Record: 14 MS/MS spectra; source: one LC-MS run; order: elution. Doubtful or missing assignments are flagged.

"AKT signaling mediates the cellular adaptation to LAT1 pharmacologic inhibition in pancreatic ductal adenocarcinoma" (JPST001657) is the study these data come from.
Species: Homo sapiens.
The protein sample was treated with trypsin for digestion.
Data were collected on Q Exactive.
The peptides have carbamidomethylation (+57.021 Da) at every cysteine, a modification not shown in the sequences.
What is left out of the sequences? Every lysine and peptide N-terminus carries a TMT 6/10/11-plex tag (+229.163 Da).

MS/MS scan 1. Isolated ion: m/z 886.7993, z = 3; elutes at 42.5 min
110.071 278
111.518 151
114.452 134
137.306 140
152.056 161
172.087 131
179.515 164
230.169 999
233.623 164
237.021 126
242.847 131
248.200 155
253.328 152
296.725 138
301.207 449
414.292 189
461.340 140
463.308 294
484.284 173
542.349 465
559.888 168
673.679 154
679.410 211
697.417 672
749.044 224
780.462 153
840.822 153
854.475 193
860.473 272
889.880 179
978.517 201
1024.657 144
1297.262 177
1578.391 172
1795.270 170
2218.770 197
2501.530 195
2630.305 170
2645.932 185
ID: ALQHTES[+79.9663]PSETNKPHSK - 75%; or ALQHTESPS[+79.9663]ETNKPHSK - 10%; or ALQHTESPSET[+79.9663]NKPHSK - 10%
Localization is not certain.
Protein: E3 ubiquitin-protein ligase TRIP12 (TRIP12, Q14669); Residues: 94-110; Precursor neutral mass: 2657.376 Da
Fragment matches, assuming the first:
110.071  immonium H
230.169  tag ion
301.207  b1
414.292  b2
463.308  y2
542.349  b3
679.410  b4
697.417  y4
749.044  y15^3
780.462  b5
978.517  b7-98

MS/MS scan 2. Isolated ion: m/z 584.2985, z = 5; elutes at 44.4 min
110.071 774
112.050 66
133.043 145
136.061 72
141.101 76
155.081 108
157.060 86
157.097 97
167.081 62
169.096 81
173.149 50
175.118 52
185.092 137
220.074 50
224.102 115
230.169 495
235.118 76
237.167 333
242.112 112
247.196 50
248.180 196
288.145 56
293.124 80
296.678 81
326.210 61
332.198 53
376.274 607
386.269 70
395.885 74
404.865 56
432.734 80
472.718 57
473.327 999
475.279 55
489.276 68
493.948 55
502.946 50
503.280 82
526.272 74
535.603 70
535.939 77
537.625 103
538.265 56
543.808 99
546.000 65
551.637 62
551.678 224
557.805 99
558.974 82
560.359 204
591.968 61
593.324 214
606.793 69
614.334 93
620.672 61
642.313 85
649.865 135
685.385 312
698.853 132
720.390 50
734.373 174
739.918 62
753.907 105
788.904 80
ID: RHS[+79.9663]ASNLHALAHPAPSPGSCSPK - 98%
Formula: C116[13C]8H200N37[15N]2O38PS; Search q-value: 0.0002; Protein: mRNA decay activator protein ZFP36L2 (ZFP36L2, P47974); Residues: 55-77; Precursor neutral mass: 2916.456 Da
Fragment matches:
110.071  immonium H
133.043  immonium C(cam)
141.101  internal PA-28
155.081  internal PG
157.097  internal PS-28
167.081  internal PS-18
169.096  internal PA
185.092  internal PS
224.102  internal SPG-18
230.169  tag ion
235.118  internal HP
237.167  y2^2
242.112  internal SPG
296.678  b3-98^2
332.198  b4-98^2
376.274  y1
386.269  b1
404.865  b8^3
472.718  b6-18^2
473.327  y2
489.276  b7-98^2
535.603  b12^3
535.939  b12^3 M+1
538.265  b7^2
557.805  b8-98^2
560.359  y3
593.324  b9-98^2
606.793  b8^2
642.313  b9^2
649.865  b10-98^2
685.385  b11-98^2
698.853  b10^2
720.390  y4
734.373  b11^2
753.907  b12-98^2

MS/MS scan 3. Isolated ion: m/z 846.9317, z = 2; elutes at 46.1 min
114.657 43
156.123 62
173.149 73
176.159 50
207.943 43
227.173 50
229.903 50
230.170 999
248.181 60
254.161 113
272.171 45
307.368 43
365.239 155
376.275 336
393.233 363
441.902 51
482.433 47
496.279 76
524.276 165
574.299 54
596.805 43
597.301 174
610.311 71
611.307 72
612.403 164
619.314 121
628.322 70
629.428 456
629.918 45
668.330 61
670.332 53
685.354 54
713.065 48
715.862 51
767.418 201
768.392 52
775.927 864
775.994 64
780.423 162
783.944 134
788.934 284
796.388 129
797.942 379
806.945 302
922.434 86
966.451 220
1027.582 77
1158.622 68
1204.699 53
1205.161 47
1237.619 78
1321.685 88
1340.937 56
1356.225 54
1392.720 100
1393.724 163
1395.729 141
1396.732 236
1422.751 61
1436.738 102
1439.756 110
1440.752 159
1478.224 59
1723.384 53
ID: YMSGQTS[+79.9663]PRK - 98%
Formula: C64[13C]8H120N17[15N]2O23PS; Protein: Rab5 GDP/GTP exchange factor (RABGEF1, Q9UJ41); Residues: 384-393; Precursor neutral mass: 1691.849 Da
Fragment matches:
230.170  tag ion
365.239  a1
376.275  y1
393.233  b1
496.279  a2
524.276  b2
610.311  b9-98^2
611.307  b3
612.403  y3-17
629.428  y3
668.330  b4
768.392  a5
796.388  b5
797.942  prec-98^2
966.451  b7-98

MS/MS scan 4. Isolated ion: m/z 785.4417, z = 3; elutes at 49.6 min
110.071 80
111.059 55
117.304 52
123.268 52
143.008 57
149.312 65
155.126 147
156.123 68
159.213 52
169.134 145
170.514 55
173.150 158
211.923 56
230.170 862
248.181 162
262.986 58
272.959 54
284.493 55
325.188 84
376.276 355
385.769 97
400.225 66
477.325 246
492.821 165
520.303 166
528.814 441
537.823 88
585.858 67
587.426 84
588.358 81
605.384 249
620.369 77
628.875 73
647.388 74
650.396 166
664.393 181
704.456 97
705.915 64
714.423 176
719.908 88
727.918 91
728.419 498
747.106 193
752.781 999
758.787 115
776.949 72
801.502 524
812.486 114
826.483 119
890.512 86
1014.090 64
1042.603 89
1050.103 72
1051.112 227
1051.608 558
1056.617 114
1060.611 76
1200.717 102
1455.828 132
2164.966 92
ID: KS[+79.9663]REDLSAQPVQTK - 95%
Formula: C90[13C]12H176N24[15N]3O33P; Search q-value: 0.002; Protein: Tight junction protein 1 (TJP1, Q07157); Residues: 616-629; Precursor neutral mass: 2353.303 Da
Fragment matches:
230.170  tag ion
325.188  internal QPV
376.276  y1
477.325  y2
528.814  b5-98^2
587.426  b1
588.358  y3-17
605.384  y3
628.875  b7-98^2
664.393  b8-98^2
704.456  y4
728.419  b9-98^2
752.781  prec-98^3
776.949  b10-98^2
801.502  y5
826.483  b11-98^2
890.512  b12-98^2
1056.617  b5-98
1200.717  y9
1455.828  b9-98

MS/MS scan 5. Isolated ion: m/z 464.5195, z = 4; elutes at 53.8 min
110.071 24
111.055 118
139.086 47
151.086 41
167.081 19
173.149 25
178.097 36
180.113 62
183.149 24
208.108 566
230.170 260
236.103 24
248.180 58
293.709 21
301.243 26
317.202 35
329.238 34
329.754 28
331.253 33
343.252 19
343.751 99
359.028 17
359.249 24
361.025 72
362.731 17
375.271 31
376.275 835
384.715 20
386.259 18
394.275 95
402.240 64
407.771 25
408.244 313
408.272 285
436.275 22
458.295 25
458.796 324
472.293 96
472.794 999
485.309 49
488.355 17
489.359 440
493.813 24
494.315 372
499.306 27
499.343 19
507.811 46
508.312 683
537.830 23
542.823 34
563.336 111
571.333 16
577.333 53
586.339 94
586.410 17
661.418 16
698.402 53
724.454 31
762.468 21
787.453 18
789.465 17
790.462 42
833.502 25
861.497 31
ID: VKEEAS[+79.9663]SPLK - 70%; or VKEEASS[+79.9663]PLK - 30%
Localization is not certain.
Protein: Arginine-glutamic acid dipeptide repeats protein (RERE, Q9P2R6); Residues: 636-645; Precursor neutral mass: 1854.049 Da
Fragment matches, assuming the first:
230.170  tag ion
293.709  y3^2
301.243  a1
329.238  b1
343.751  b2^2
359.249  y1-17
376.275  y1
408.272  b3^2
472.794  b4^2
489.359  y2
499.306  b5-18^2
508.312  b5^2
542.823  b6-98^2
586.339  b7-98^2
586.410  y3

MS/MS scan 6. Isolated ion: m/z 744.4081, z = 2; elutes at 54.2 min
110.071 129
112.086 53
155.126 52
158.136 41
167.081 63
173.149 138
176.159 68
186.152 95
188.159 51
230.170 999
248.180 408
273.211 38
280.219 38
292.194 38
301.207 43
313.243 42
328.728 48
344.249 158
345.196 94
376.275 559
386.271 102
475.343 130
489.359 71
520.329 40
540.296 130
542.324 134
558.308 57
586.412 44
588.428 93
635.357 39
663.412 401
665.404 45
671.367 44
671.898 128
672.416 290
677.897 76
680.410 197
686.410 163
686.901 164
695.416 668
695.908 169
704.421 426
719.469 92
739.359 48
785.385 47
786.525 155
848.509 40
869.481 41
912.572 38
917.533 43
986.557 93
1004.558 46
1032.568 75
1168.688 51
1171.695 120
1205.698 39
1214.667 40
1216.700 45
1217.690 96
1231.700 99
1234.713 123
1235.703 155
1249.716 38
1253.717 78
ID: RSS[+79.9663]EMLVK - 85%; or RS[+79.9663]SEMLVK - 15%
Localization is not certain.
Formula: C55[13C]8H113N14[15N]2O20PS; Protein: Kinesin light chain 2 (KLC2, Q9H0B6); Residues: 555-562; Precursor neutral mass: 1486.802 Da
Fragment matches, assuming the first:
112.086  immonium R-17
230.170  tag ion
376.275  y1
386.271  b1
475.343  y2
542.324  b3-98
588.428  y3
671.367  b4-98
695.416  prec-98^2
719.469  y4
848.509  y5
917.533  y6-98
1004.558  y7-98

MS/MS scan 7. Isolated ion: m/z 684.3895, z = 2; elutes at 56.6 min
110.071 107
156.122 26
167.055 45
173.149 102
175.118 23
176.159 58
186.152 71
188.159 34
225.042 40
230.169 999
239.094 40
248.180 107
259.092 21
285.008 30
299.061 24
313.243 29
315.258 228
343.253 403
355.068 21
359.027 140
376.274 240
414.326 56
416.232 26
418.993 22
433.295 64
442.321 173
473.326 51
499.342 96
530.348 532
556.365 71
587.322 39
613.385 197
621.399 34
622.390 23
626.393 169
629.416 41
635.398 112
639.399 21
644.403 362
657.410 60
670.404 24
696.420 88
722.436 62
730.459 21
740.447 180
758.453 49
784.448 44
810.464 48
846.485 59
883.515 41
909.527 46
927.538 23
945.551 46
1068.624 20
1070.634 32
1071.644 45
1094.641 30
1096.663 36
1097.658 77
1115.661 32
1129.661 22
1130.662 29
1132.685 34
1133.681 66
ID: LVGGTT[+79.9663]PGK - 99%
Formula: C52[13C]8H105N12[15N]2O19P; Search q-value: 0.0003; Protein: Succinate--CoA ligase [ADP/GDP-forming] subunit alpha, mitochondrial (SUCLG1, P53597); Residues: 82-90; Precursor neutral mass: 1366.764 Da
Fragment matches:
230.169  tag ion
315.258  a1
343.253  b1
376.274  y1
414.326  a2
433.295  y2
442.321  b2
499.342  b3
530.348  y3
556.365  b4
613.385  y4-98
629.416  a5
635.398  prec-98^2
639.399  b5-18
657.410  b5
740.447  b6-98
927.538  y8-98

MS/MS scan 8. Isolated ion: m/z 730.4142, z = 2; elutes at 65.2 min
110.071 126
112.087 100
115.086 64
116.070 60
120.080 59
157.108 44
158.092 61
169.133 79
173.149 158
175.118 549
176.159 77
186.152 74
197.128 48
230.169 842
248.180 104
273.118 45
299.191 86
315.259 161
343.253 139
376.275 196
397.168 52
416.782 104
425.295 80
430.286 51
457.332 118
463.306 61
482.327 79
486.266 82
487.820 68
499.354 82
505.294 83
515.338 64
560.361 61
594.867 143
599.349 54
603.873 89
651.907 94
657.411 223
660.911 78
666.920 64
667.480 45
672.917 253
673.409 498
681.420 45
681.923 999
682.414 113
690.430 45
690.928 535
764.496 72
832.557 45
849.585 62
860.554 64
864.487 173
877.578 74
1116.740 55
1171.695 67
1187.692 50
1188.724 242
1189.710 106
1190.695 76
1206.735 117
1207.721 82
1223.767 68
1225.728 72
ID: ISS[+79.9663]TSSLVK - 25%; or ISST[+79.9663]SSLVK - 10%; or S[+79.9663]ISKSRSR selected as M+1 - 10%; or ISSTSS[+79.9663]LVK - 10%
Precursor neutral mass: 1458.814 Da
Fragment matches, assuming the first:
230.169  tag ion
315.259  a1
343.253  b1
376.275  y1
430.286  b2
457.332  y2-18
681.420  prec-98^2

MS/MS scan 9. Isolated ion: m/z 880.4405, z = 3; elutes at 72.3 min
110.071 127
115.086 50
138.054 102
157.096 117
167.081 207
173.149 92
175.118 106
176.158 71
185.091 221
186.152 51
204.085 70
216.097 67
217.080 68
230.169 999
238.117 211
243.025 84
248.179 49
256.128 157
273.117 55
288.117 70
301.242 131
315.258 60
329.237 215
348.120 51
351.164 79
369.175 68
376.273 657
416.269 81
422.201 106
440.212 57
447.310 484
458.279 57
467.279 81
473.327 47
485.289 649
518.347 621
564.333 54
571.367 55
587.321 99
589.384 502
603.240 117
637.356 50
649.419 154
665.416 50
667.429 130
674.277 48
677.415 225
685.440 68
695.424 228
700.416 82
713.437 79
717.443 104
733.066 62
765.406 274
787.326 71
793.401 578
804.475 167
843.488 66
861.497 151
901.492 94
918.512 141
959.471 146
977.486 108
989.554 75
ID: VSS[+79.9663]PLPSPSAMTDAANSQAAAK - 98%
Formula: C103[13C]8H186N27[15N]2O40PS; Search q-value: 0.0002; Protein: Transcriptional repressor p66-beta (GATAD2B, Q8WXI9); Residues: 332-353; Precursor neutral mass: 2638.300 Da
Fragment matches:
157.096  internal PS-28
167.081  internal PS-18
185.091  internal PS
216.097  internal SQ
217.080  internal TD
230.169  tag ion
238.117  internal PSA-18
256.128  internal PSA
273.117  internal ANS
288.117  internal TDA
301.242  a1
329.237  b1
348.120  internal MTD
369.175  internal PSPS
376.273  y1
416.269  b2
440.212  internal PSPSA
447.310  y2
485.289  b3-98
518.347  y3
589.384  y4
603.240  internal PSAMTD
695.424  b5-98
700.416  y5-17
717.443  y5
765.406  a5
793.401  b5
804.475  y6
901.492  y7-17
918.512  y7
959.471  b7-18
977.486  b7
989.554  y8

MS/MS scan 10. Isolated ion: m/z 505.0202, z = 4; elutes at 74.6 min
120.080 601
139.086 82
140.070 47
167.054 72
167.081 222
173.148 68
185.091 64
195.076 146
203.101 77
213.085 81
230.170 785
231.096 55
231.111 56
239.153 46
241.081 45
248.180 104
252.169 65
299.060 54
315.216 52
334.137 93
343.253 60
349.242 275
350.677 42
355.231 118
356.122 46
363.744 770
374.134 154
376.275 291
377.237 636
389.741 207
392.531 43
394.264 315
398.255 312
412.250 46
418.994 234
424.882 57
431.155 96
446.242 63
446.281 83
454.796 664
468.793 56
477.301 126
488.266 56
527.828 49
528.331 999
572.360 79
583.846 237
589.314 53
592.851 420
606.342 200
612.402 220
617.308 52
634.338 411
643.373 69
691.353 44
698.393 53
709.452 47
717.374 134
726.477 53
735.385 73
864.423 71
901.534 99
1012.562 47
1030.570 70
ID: FQETEFLS[+79.9663]PPRK - 99%
Formula: C84[13C]8H144N19[15N]2O27P; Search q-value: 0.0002; Protein: Lamina-associated polypeptide 2, isoform alpha (TMPO, P42166); Residues: 417-428; Precursor neutral mass: 2016.052 Da
Fragment matches:
120.080  immonium F
203.101  internal ET-28
213.085  internal ET-18
230.170  tag ion
231.096  internal ET
315.216  y3^2
349.242  a1
355.231  y4-17^2
363.744  y4^2
376.275  y1
377.237  b1
398.255  y5-98^2
454.796  y6-98^2
477.301  a2
488.266  b2-17
528.331  y7-98^2
592.851  y8-98^2
606.342  a3
612.402  y3-17
617.308  b3-17
634.338  b3
643.373  y9-98^2
709.452  y4-17
717.374  b4-18
726.477  y4
735.385  b4
864.423  b5

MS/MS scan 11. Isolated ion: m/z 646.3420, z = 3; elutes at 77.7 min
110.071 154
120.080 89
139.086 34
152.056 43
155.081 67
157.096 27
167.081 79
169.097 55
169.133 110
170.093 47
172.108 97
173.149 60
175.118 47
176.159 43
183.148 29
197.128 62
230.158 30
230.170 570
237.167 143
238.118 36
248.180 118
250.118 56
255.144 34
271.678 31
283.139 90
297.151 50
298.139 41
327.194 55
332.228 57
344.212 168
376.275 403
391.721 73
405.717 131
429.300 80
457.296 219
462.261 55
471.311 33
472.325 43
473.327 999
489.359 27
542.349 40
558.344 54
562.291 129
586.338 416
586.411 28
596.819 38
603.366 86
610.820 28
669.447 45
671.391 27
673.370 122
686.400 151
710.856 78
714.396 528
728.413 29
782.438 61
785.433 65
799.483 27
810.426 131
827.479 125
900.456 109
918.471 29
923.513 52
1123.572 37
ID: NLEQILNGGES[+79.9663]PK - 99%
Formula: C75[13C]8H140N19[15N]2O29P; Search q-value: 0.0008; Protein: Striatin-3 (STRN3, Q13033); Residues: 219-231; Precursor neutral mass: 1936.004 Da
Fragment matches:
230.170  tag ion
237.167  y2^2
271.678  y3-98^2
344.212  b1
376.275  y1
429.300  a2
457.296  b2
473.327  y2
542.349  y3-98
558.344  a3
586.338  b3
671.391  y4-98
686.400  a4
714.396  b4
728.413  y5-98
785.433  y6-98
799.483  a5
827.479  b5

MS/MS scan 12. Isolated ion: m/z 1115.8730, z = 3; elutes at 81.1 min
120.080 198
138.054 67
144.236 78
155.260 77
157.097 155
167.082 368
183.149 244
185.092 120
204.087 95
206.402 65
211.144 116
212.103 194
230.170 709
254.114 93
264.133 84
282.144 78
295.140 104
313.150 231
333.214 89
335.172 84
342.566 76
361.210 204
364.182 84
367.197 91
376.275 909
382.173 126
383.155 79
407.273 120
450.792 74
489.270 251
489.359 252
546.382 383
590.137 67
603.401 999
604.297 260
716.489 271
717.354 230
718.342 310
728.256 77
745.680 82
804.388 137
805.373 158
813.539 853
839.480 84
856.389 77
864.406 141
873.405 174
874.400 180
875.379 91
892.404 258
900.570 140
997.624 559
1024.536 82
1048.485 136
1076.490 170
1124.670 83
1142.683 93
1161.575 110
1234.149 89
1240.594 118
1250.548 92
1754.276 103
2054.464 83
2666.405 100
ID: MQNNSS[+79.9663]PSISPNTSFTSDGSPSPLGGIK - 65%; or MQNNSSPSIS[+79.9663]PNTSFTSDGSPSPLGGIK - 10%; or MQNNSSPS[+79.9663]ISPNTSFTSDGSPSPLGGIK - 5%
Localization is not certain.
Protein: 5'-3' exoribonuclease 2 (XRN2, Q9H0D6); Residues: 466-493; Precursor neutral mass: 3344.597 Da
Fragment matches, assuming the first:
120.080  immonium F
157.097  internal PS-28
167.082  internal PS-18
183.149  internal PL-28
185.092  internal PS
211.144  internal PL
212.103  internal PN
230.170  tag ion
264.133  internal PSP-18
282.144  internal PSP
295.140  internal PNT-18
313.150  internal PNT
333.214  a1
361.210  b1
376.275  y1
407.273  y6^2
450.792  y7^2
489.270  b2
489.359  y2
546.382  y3
603.401  y4
716.489  y5
717.354  b4
804.388  b5
813.539  y6
873.405  b6-98
900.570  y7
997.624  y8
1250.548  b9-18

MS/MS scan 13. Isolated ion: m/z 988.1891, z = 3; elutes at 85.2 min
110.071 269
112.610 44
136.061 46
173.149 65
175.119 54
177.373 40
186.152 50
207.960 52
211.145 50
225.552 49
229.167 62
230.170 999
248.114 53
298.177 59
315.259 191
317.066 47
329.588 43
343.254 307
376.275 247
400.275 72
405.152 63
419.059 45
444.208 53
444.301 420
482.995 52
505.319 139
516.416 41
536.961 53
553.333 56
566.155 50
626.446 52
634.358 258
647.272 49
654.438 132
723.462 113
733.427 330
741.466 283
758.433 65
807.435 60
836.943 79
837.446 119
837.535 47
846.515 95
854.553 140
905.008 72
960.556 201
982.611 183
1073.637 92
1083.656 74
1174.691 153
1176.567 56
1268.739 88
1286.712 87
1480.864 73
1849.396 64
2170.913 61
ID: ITPLSLQTQGSS[+79.9663]HETLNIVEEK - 55%; or ITPLSLQTQGS[+79.9663]SHETLNIVEEK - 40%
Localization is not certain.
Protein: Band 4.1-like protein 2 (EPB41L2, O43491); Residues: 672-693; Precursor neutral mass: 2961.545 Da
Fragment matches, assuming the first:
110.071  immonium H
211.145  internal PL
230.170  tag ion
298.177  internal PLS
315.259  a1
343.254  b1
376.275  y1
444.301  b2
505.319  y2
626.446  a4
634.358  y3
654.438  b4
723.462  b5-18
733.427  y4
741.466  b5
846.515  y5
854.553  b6
960.556  y6
982.611  b7
1073.637  y7
1083.656  b8
1174.691  y8
1268.739  b10
1286.712  y9-17

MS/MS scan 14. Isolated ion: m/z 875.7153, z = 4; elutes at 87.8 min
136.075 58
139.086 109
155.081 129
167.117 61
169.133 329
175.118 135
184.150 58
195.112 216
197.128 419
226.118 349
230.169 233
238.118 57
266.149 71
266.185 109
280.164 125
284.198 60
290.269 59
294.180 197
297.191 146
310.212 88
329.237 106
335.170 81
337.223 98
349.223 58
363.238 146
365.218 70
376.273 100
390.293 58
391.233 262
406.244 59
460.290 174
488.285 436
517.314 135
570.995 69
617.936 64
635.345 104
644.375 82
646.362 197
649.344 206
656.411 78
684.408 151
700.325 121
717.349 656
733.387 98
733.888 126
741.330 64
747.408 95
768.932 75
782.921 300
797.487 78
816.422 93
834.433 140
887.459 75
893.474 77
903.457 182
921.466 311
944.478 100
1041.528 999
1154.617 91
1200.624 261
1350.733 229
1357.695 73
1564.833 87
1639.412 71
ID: VSTETSSPLS[+79.9663]PPAVPPPPVPVLPGAVPSQTER - 95%; or VSTETSS[+79.9663]PLSPPAVPPPPVPVLPGAVPSQTER - 5%
Localization is not certain.
Formula: C151[13C]4H253N37[15N]O51P; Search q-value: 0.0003; Protein: Ras and Rab interactor 1 (RIN1, Q13671); Residues: 249-280; Precursor neutral mass: 3498.832 Da
Fragment matches, assuming the first:
175.118  y1
226.118  internal PGA
230.169  tag ion
266.149  internal PPA
294.180  internal VPP
310.212  internal PVL
329.237  b1
365.218  internal PPAV
391.233  internal VPPP
488.285  internal PPPPV
517.314  b3
646.362  b4
700.325  y6-17
717.349  y6
747.408  b5
816.422  y7
834.433  b6
887.459  y8
893.474  a7
903.457  b7-18
921.466  b7
944.478  y9
1041.528  y10
1154.617  y11
1200.624  b10-98
1350.733  y13
1564.833  b14-98